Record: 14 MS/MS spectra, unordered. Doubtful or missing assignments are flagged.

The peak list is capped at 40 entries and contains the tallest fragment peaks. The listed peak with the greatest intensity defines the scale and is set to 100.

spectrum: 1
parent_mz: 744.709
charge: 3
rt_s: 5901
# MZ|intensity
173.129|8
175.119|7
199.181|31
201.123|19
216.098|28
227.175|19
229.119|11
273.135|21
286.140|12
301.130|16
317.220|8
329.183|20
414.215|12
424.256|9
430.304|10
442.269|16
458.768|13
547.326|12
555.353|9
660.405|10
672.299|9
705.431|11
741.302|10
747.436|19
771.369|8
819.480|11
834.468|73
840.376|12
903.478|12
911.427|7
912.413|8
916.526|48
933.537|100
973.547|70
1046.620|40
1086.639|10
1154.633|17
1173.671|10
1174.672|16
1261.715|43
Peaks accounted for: -
Interpretation: none found

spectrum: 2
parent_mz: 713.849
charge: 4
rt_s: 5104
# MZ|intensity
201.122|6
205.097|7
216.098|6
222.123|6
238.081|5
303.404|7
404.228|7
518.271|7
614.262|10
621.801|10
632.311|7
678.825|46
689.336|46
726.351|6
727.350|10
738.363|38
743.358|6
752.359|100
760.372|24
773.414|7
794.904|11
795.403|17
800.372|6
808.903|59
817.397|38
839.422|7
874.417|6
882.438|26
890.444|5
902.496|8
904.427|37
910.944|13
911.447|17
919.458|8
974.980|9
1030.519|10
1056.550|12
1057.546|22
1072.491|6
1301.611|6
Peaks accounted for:
201.122,y2-NH3
205.097,int(FG)
216.098,b3
404.228,y3
518.271,y4
614.262,b6
621.801,b11++
632.311,y5
678.825,b12++
689.336,y6
727.350,b7
752.359,b13++
760.372,y7
800.372,y8-NH3
808.903,b14++
817.397,y8
874.417,b8
882.438,b15++
904.427,y9
910.944,b16++
911.447,b16++ iso1
974.980,b17++
1030.519,b9
Interpretation: SGAFGH(+57.02)LFRPDNFIFGQSGAGNNWAK
Estimated probability: 0.65
Lower-ranked matches: other, 0.35

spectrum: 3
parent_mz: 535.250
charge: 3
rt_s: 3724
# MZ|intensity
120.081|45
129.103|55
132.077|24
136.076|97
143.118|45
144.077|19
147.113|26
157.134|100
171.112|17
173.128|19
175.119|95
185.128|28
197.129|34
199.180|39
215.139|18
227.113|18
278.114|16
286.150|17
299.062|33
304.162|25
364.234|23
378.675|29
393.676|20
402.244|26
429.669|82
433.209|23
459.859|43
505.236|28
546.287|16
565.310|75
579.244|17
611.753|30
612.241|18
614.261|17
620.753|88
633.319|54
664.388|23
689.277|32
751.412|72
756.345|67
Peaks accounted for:
175.119,y1
199.180,a2
286.150,y2-H2O
304.162,y2
364.234,b3
429.669,b7++
433.209,y3
459.859,y11+++
546.287,y4
611.753,y10-H2O++
612.241,y10-NH3++
614.261,b5
620.753,y10++
633.319,y5
689.277,y11++
Interpretation: LIHPDEDISLEER plus a calcium ion in place of two protons (+37.947 Da), site not determined
Estimated probability: 0.90
Protein's organism: Homo sapiens

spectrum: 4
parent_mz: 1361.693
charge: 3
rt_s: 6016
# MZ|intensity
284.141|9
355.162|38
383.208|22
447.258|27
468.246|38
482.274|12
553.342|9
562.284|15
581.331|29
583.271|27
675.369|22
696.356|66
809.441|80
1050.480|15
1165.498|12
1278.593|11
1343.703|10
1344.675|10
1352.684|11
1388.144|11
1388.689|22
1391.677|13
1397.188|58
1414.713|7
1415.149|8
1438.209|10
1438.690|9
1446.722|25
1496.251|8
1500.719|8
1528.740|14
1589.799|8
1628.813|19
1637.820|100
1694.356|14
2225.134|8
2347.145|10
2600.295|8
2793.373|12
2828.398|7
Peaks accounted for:
284.141,int(PW)
355.162,int(PQE)
383.208,int(PWV)
447.258,y4
468.246,int(PQEL)
482.274,int(PWVV)
562.284,y5
581.331,int(PQELL)
583.271,b5
675.369,y6
696.356,b6
809.441,b7
1050.480,y9
1165.498,y10
1278.593,y11
1391.677,y12
1397.188,y25++
1438.209,y26-NH3++
1446.722,y26++
1496.251,y27++
1528.740,y13
1628.813,y29-H2O++
1637.820,y29++
1694.356,y30++
2225.134,b20-NH3
2793.373,y25
Interpretation: LDPQELLPWVVPNNQGIAQEEALHLIDEMDLN(+0.98)GDKK
Estimated probability: 0.90
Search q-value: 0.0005
Protein's organism: Homo sapiens

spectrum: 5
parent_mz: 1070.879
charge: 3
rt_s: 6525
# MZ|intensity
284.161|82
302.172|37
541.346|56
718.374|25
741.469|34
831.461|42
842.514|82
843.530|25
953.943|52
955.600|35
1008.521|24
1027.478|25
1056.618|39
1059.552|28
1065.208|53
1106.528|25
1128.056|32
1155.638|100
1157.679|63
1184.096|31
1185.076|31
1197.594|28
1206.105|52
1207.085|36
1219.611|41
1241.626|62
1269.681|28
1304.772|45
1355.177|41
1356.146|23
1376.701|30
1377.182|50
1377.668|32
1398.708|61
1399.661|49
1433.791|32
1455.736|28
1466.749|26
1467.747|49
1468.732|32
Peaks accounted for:
284.161,b3-H2O
302.172,b3
541.346,y5
741.469,y7
842.514,y8
955.600,y9
1065.208,precursor-NH3+++
1128.056,y20++
1157.679,y11
1197.594,y22-NH3++
1206.105,y22++
1241.626,y23++
1304.772,y12
1355.177,y25++
1398.708,y26++
1433.791,y13
Interpretation: STLLSNLAGVYSEVAAYEFTTLTTVPGVIR plus a calcium ion in place of two protons (+37.947 Da), site not determined
Estimated probability: 0.40
Lower-ranked matches: other, 0.60

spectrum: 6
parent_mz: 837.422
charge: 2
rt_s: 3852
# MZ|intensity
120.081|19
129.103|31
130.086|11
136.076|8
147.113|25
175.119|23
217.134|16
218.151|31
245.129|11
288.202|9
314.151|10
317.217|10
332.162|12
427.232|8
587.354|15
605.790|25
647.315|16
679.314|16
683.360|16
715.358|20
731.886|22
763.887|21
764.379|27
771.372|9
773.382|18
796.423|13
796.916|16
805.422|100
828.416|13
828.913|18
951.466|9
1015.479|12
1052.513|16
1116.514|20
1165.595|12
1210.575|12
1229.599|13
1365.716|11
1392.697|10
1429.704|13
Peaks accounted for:
120.081,F immonium
129.103,y1-H2O
130.086,y1-NH3
147.113,y1
217.134,a2
218.151,y2
245.129,b2
314.151,b3-H2O
317.217,y3
332.162,b3
427.232,b4-H2O
605.790,b10++
679.314,b11++
683.360,y12-CH4SO++
715.358,y12++
731.886,y13-CH4SO++
763.887,y13++
764.379,b13++
796.423,b7
805.422,precursor-CH4SO++
828.416,precursor-H2O++
828.913,precursor-NH3++
951.466,y8-CH4SO
1015.479,y8
1052.513,y9-CH4SO
1116.514,y9
1165.595,y10-CH4SO
1210.575,b10
1229.599,y10
1365.716,y12-CH4SO
1392.697,b12-CH4SO
1429.704,y12
Interpretation: FPSLLTHNE(+57.02)NM(+15.99)VAK
Estimated probability: 0.60
Lower-ranked matches: FPSLLTH(+57.02)NENM(+15.99)VAK, 0.15; other, 0.25
The fragments leave the site open.

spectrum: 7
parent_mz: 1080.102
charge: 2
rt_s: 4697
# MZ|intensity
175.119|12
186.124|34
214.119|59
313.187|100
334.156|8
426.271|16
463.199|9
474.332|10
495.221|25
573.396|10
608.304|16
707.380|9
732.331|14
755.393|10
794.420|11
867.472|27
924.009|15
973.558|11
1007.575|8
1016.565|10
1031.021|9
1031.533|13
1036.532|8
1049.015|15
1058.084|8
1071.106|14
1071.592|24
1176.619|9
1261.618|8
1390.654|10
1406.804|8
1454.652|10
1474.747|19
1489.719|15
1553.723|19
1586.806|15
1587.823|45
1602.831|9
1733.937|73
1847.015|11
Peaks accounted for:
186.124,a2
214.119,b2
313.187,b3
426.271,b4
474.332,y4
573.396,y5
867.472,y16++
924.009,y17++
973.558,y18++
1071.106,precursor-H2O++
1071.592,precursor-NH3++
1406.804,y13
1586.806,b15
1733.937,y16
1847.015,y17
Interpretation: NVVLPTETEVAPAKDVTLLK with a sodium ion in place of a proton (+21.982 Da) (unlocalised)
Estimated probability: 0.40
Lower-ranked matches: other, 0.60

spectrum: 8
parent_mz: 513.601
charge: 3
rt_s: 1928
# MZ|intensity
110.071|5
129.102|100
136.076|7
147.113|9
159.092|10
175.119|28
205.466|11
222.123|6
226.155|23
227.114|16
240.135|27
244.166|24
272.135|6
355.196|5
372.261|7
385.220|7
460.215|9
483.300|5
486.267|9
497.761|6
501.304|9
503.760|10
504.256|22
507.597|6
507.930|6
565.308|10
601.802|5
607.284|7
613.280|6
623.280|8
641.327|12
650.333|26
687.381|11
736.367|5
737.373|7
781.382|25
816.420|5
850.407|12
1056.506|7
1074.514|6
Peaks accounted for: -
Interpretation: not identified

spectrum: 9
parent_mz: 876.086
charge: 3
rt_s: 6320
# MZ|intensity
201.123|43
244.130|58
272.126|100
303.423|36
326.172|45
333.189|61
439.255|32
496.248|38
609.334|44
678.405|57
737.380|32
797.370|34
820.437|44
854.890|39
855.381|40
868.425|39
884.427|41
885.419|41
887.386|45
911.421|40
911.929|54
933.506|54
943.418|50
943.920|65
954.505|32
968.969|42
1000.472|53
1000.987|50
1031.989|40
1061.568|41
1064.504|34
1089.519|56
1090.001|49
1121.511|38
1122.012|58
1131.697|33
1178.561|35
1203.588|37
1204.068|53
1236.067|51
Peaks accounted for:
244.130,a3
272.126,b3
333.189,y3
496.248,y4
609.334,y5
737.380,y6
884.427,y7
911.421,y15-CH4SO++
911.929,y15-CH4SO++ iso1
943.418,y15++
943.920,y15++ iso1
1061.568,y9-CH4SO
1121.511,y18++
1122.012,y18++ iso1
Interpretation: GVDLDQLLDMSYEQLM(+15.99)QLYSAR + a sodium ion in place of a proton (+21.982 Da) (site open)
Estimated probability: 0.30
Lower-ranked matches: GVDLDQLLDM(+15.99)SYEQLMQLYSAR, carrying a sodium ion in place of a proton (+21.982 Da) at an undetermined site, 0.10; other, 0.60
The fragments leave the site open.

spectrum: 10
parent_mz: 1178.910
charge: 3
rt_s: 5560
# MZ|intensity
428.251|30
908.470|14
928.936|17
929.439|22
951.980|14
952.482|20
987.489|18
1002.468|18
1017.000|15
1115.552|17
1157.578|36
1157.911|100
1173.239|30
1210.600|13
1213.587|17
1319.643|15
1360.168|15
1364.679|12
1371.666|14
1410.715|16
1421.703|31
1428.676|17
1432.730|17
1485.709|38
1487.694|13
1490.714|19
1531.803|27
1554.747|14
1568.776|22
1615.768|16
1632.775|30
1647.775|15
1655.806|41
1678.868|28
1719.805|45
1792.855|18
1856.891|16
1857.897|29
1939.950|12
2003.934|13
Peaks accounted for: -
Interpretation: none found

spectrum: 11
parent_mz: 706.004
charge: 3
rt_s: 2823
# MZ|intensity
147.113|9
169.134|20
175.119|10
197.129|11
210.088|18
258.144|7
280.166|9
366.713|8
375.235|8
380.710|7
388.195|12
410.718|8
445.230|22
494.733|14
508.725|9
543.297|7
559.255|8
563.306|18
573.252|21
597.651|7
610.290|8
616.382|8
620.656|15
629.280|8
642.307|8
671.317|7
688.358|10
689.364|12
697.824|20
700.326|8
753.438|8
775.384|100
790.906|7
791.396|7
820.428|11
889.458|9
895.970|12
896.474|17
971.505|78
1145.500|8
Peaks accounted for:
147.113,y1
169.134,int(PV-CO)
197.129,int(PV)
258.144,y2-H2O
388.195,y7++
445.230,y4-NH3
563.306,y5
573.252,b10++
597.651,y16+++
629.280,int(PDTSVE)
671.317,b12++
700.326,precursor-NH3+++
775.384,y7
790.906,y14++
895.970,y16++
896.474,y16++ iso1
971.505,y9
1145.500,b10
Interpretation: ASS(+79.97)PIKQSHEPVPDTSVEK
Estimated probability: 0.70
Lower-ranked matches: AS(+79.97)SPIKQSHEPVPDTSVEK, 0.20
The fragments leave the site open.
Protein's organism: Homo sapiens

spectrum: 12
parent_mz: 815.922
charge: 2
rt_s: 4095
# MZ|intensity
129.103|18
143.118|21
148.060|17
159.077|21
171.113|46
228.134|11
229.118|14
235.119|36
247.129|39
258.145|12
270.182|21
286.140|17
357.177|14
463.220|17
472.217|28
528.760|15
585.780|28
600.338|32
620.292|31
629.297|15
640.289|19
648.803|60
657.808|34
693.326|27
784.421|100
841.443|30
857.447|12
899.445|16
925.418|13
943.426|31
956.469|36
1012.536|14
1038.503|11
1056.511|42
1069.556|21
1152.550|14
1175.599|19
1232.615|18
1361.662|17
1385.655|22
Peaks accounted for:
129.103,y1-H2O
143.118,a2
171.113,b2
258.145,y2-NH3
270.182,b3
357.177,int(EVQ)
463.220,int(AVEY)
600.338,y5
784.421,y7
956.469,y8
1069.556,y9
1232.615,y10
1361.662,y11
Interpretation: VAVEYLD(+57.02)PSPEVQK
Estimated probability: 0.40
Lower-ranked matches: VAVE(+57.02)YLDPSPEVQK, 0.30; other, 0.30
The fragments leave the site open.

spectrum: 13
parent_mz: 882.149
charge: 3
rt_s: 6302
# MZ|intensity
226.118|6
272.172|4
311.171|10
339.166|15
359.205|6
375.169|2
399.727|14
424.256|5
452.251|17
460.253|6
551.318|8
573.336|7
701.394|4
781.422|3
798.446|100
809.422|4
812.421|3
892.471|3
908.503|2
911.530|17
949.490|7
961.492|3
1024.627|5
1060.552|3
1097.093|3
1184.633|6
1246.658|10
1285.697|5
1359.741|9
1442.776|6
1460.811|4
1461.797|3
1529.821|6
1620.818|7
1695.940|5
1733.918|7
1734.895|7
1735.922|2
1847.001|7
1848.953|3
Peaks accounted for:
226.118,int(PQ)
272.172,y2
311.171,a4
339.166,b4
359.205,y3
375.169,int(LTC(+57.02))
399.727,y7++
424.256,a5
452.251,b5
460.253,y4
551.318,b6
573.336,y5
701.394,y6
781.422,y7-NH3
798.446,y7
812.421,b8
908.503,y16-NH3++
911.530,y8
949.490,b9
1024.627,y9
1097.093,y19++
1184.633,y10
1246.658,b12
1285.697,y11
1359.741,b13
1442.776,b14-H2O
1620.818,b15
1695.940,y15
1733.918,b16
1847.001,b17
Interpretation: Q(-17.03)GGLLVNFHPSILTC(+57.02)LLPQLTSPR
Estimated probability: 0.60
Lower-ranked matches: QGGLLVN(-17.03)FHPSILTC(+57.02)LLPQLTSPR, 0.10; other, 0.30
The fragments leave the site open.

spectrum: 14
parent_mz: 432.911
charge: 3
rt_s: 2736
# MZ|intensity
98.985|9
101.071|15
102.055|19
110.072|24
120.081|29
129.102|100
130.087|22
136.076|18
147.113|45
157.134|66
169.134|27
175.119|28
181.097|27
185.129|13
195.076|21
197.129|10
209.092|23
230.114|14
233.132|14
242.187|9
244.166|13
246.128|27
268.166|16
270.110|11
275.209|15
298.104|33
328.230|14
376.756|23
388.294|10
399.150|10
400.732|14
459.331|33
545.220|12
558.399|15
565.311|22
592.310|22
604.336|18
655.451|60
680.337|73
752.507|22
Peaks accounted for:
101.071,Q immonium
102.055,a1
129.102,y1-H2O
130.087,y1-NH3
147.113,y1
268.166,int(PVA)
275.209,y2
298.104,b2-H2O
328.230,y6++
376.756,y7++
388.294,y3
399.150,b3-H2O
459.331,y4
545.220,b4
558.399,y5
655.451,y6
752.507,y7
Interpretation: EE(+57.02)TQPPVALKK
Estimated probability: 0.30
Lower-ranked matches: (+57.02)-EETQPPVALKK, 0.25; E(+57.02)ETQPPVALKK, 0.20; other, 0.25
The fragments leave the site open.

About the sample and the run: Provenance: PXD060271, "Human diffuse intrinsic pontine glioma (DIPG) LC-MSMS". Sample from Homo sapiens. Proteolysis: trypsin. Tandem mass spectra were obtained on Q Exactive HF by means of HCD fragmentation.